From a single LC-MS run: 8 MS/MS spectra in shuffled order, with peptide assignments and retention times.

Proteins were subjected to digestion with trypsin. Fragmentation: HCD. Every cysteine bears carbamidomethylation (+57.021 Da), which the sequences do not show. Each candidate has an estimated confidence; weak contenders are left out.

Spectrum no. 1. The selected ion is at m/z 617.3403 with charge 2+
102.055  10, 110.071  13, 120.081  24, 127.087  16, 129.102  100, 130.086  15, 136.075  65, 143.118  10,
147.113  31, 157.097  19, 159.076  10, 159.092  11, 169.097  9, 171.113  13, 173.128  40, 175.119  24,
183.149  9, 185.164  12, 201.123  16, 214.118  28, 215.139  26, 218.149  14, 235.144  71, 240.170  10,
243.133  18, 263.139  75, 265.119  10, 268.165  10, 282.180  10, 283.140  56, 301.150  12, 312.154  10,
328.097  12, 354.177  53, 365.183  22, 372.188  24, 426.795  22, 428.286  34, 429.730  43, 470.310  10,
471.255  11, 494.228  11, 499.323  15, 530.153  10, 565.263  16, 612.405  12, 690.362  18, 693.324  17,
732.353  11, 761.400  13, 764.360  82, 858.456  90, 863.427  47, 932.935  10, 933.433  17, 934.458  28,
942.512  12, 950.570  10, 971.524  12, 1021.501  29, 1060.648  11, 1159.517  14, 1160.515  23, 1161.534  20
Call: VYLPAVDDLTK
Est. probability: 99%
Not ruled out: n/a
Matched peaks:
mz,ion
129.102,y1-H2O
130.086,y1-NH3
136.075,imm. Y
147.113,y1
235.144,a2
263.139,b2
268.165,int PAV
282.180,int LPA
429.730,y8++
690.362,y6
761.400,y7
858.456,y8
971.524,y9
RT: 94.9 min

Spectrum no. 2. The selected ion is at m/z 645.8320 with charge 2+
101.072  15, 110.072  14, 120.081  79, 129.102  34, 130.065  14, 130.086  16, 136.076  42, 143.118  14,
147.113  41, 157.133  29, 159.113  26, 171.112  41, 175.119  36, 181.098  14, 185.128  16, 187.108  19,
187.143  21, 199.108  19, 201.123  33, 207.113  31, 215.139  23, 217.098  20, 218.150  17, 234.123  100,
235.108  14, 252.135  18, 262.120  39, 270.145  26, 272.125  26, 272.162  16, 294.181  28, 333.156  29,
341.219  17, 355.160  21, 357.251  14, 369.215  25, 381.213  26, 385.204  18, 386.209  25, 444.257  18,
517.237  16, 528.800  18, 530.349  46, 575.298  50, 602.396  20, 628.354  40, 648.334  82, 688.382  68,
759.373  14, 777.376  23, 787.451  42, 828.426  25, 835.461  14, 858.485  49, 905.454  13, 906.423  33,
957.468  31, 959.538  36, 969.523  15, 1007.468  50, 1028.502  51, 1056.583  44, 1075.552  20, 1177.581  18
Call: LGLTEEPAADFK
Est. probability: 99%
Not ruled out: n/a
Matched peaks:
mz,ion
120.081,imm. F
129.102,y1-H2O
130.086,y1-NH3
143.118,a2
147.113,y1
171.112,b2
272.162,int GLT
294.181,y2
355.160,int PAAD
648.334,y6
759.373,y7-H2O
777.376,y7
906.423,y8
1007.468,y9
1177.581,y11
RT: 81.2 min

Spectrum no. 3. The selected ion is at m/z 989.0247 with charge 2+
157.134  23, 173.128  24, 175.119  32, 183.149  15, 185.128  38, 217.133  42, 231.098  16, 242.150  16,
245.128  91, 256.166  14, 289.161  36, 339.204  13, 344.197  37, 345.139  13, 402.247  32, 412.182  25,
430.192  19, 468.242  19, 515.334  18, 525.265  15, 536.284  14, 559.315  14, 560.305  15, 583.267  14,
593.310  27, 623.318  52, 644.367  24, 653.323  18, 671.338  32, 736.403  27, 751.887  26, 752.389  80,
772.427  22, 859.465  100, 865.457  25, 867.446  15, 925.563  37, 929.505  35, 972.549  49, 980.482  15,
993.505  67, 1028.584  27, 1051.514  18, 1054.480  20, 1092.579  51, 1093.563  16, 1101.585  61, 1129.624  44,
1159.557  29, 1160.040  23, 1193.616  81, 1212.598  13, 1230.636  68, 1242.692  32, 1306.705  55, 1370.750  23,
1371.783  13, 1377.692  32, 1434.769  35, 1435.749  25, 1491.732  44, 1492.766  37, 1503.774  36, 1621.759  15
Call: IGDGSLQLTVQEISTM(ox)IR
Est. probability: 99%
Not ruled out: n/a
Matched peaks:
mz,ion
175.119,y1
412.182,b5-H2O
430.192,b5
525.265,b6-H2O
536.284,y4
623.318,y5
653.323,b7-H2O
671.338,b7
736.403,y6
865.457,y7
867.446,b9-H2O
929.505,y8-CH4SO
993.505,y8
1092.579,y9
1129.624,y10-CH4SO
1193.616,y10
1306.705,y11
1434.769,y12
RT: 117.3 min

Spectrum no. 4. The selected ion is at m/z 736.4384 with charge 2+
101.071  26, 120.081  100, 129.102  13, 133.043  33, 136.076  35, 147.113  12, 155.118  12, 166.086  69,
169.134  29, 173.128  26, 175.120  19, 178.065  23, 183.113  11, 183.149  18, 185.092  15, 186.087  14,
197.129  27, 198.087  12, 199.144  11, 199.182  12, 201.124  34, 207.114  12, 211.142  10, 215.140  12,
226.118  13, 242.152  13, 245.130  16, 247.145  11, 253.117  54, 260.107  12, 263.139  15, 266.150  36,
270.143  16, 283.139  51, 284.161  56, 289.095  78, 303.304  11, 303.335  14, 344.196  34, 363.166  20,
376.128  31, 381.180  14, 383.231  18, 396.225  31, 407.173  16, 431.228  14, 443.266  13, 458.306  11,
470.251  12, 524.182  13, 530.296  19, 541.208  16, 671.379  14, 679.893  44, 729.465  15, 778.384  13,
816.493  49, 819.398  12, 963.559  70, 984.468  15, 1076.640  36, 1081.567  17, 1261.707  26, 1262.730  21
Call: IPGQLFSGTLGLLR
Est. probability: 99%
Not ruled out: n/a
Matched peaks:
mz,ion
101.071,imm. Q
120.081,imm. F
175.120,y1
183.149,a2
211.142,b2
283.139,int PGQ
396.225,b4
458.306,y4
671.379,y13-NH3++
679.893,y13++
729.465,y7
816.493,y8
963.559,y9
1076.640,y10
1261.707,y12
RT: 121.1 min

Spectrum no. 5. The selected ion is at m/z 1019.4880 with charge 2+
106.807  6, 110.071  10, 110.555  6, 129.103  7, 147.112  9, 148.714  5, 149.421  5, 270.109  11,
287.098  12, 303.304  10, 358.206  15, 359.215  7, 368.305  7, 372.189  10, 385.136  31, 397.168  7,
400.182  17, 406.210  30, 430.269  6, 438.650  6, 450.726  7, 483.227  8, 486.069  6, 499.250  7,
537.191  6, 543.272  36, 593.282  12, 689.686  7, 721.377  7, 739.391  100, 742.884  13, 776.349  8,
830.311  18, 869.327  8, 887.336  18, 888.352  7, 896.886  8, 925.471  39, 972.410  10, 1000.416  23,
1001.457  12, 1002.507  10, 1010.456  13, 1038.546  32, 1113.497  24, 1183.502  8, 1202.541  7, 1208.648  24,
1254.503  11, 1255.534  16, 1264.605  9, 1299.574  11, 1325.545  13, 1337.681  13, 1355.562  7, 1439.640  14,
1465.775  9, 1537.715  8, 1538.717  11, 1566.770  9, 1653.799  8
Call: PGDDSTQEGILWPVHCVK
Est. probability: 99%
Not ruled out: n/a
Matched peaks:
mz,ion
110.071,imm. H
129.103,y1-H2O
147.112,y1
270.109,b3
385.136,b4
406.210,y3
543.272,y4
593.282,int PVHCV
739.391,y6
830.311,b8
869.327,b9-H2O
887.336,b9
896.886,b16++
925.471,y7
1000.416,b10
1038.546,y8
1113.497,b11
1208.648,y10
1299.574,b12
1337.681,y11
1465.775,y12
RT: 88.8 min

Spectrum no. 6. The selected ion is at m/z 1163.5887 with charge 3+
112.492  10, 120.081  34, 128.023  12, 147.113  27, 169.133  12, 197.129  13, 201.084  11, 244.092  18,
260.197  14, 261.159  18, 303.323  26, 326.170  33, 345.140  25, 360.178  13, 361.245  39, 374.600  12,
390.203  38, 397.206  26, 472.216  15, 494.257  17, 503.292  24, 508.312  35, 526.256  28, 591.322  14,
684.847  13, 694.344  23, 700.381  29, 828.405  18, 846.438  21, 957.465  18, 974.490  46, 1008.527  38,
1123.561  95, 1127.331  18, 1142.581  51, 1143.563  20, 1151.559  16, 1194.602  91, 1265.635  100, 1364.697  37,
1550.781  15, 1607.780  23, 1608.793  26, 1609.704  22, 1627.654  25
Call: FIELSQQQPAPVEAEITGGEVAAN(deam)GDNTLFTIK
Est. probability: 98%
Not ruled out: n/a
Matched peaks:
mz,ion
120.081,imm. F
147.113,y1
169.133,int PV-CO
197.129,int PV
244.092,int GGE
260.197,y2
261.159,b2
326.170,int PVE
345.140,int TGGE
361.245,y3
390.203,b3
397.206,int APVE
472.216,int SQQQ
494.257,int PAPVE
503.292,b4
508.312,y4
846.438,b7
957.465,b8-NH3
974.490,b8
1008.527,y9
1123.561,y10
1142.581,b10
1194.602,y11
1265.635,y12
1364.697,y13
1550.781,y15
1607.780,y16
1608.793,y16 M+1
RT: 130.4 min

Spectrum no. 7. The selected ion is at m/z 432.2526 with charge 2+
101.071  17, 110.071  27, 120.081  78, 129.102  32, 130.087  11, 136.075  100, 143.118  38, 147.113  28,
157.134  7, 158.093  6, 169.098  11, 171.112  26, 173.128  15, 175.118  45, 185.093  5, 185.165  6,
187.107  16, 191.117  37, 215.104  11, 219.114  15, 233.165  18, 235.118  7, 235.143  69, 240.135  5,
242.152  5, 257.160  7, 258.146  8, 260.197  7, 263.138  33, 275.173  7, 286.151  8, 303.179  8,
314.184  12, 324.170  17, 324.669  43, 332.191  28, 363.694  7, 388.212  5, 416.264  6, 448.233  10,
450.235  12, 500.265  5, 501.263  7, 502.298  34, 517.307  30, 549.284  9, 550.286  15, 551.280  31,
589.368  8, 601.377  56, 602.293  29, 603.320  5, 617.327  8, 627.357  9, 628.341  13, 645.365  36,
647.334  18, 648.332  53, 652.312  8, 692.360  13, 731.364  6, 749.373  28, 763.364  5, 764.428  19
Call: VYVAVGQK
Est. probability: 99%
Not ruled out: n/a
Matched peaks:
mz,ion
101.071,imm. Q
129.102,y1-H2O
130.087,y1-NH3
136.075,imm. Y
147.113,y1
235.143,a2
257.160,y2-H2O
258.146,y2-NH3
263.138,b2
275.173,y2
314.184,y3-H2O
332.191,y3
502.298,y5
764.428,y7
RT: 42.3 min

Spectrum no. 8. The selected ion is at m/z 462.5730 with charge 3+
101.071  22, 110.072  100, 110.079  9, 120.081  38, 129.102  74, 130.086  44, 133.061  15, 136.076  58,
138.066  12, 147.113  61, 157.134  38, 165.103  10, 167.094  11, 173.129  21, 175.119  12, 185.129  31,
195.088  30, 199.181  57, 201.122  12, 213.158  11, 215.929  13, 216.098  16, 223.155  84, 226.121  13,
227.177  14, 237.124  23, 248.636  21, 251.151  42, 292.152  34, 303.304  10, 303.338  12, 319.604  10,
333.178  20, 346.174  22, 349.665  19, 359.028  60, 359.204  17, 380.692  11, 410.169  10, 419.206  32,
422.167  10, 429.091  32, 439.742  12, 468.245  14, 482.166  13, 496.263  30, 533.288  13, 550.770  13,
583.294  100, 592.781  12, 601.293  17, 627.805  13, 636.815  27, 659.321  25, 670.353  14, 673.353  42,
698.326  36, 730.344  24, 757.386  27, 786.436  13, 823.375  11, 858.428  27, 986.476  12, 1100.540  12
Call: IATNQTSHSLADK
Est. probability: 99%
Not ruled out: n/a
Matched peaks:
mz,ion
101.071,imm. Q
110.072,imm. H
129.102,y1-H2O
130.086,y1-NH3
147.113,y1
157.134,a2
167.094,y3++
185.129,b2
333.178,y3
533.288,y5
550.770,y10++
592.781,y11-NH3++
601.293,y11++
627.805,y12-H2O++
636.815,y12++
670.353,y6
757.386,y7
858.428,y8
986.476,y9
1100.540,y10
RT: 30.7 min